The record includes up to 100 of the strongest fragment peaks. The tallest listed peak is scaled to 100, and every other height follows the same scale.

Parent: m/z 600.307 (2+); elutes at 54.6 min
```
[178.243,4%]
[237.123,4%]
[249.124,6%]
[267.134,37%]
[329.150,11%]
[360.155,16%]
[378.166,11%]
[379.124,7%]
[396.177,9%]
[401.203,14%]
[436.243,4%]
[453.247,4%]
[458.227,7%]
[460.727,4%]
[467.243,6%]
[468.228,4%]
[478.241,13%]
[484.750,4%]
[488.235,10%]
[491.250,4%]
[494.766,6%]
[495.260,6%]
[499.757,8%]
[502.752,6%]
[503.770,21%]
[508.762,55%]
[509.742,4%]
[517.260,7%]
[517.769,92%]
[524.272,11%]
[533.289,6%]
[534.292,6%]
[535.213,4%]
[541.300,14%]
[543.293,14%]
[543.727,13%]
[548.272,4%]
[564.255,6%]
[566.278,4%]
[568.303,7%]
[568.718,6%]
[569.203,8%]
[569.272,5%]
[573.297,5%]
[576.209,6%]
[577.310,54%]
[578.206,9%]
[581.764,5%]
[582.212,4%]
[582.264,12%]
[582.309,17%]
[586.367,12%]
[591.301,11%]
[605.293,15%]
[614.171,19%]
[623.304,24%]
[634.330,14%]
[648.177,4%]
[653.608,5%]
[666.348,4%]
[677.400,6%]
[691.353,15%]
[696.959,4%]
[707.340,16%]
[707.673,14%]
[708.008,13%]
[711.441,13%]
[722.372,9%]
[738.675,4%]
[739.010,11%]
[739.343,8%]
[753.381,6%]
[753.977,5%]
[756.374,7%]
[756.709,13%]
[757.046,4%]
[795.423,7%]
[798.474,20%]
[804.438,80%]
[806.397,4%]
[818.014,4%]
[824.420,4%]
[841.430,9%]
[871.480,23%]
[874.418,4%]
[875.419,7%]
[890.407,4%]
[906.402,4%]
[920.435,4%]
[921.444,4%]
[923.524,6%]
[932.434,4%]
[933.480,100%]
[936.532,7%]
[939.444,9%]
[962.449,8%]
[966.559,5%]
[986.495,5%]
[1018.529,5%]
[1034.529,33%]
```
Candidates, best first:
  GRYTVGGLETF: almost certain
PTMs: none
Elemental formula: C54H82N14O17
Calculated monoisotopic mass: 1198.5982 Da
Share of listed intensity explained: 50%
Backbone bonds with an ion: 7 of 10
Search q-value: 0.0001
Protein match: Tyrosine-protein phosphatase non-receptor type 6 (PTPN6, P29350)
Protein positions: 174-184
Species: Homo sapiens
Measured neutral mass: 1198.599 Da
Peak assignments: y2 +TF (267.134); y3 +E (396.177); y5 +GL (566.278); y6 +G (623.304); y7 +V (722.372); b4 (478.241); b5 +V (577.310); b6 +G (634.330); b7 +G (691.353); b8 +L (804.438); b9 +E (933.480); b9²⁺ (467.243); b10 +T (1034.529); b10²⁺ (517.769); y2-H2O (249.124); y3-H2O (378.166); y4-H2O (491.250); y5-H2O (548.272); y6-H2O (605.293); b10-H2O²⁺ (508.762); p-H2O²⁺ (591.301); internal-GLET (401.203)

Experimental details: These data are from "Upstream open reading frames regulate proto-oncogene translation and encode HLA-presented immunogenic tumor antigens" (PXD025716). The sample material stems from Homo sapiens. Sample conditions: material: CD34-enriched hematopoietic progenitor cells from mobilized blood; clinical group: benign (no hematological malignancy); extract: HLA class I peptides (W6/32 immunoaffinity); method: nano-LC-MS/MS, Orbitrap Fusion Lumos, CID, positive. These peptides were analyzed without prior protease digestion. These are CID spectra.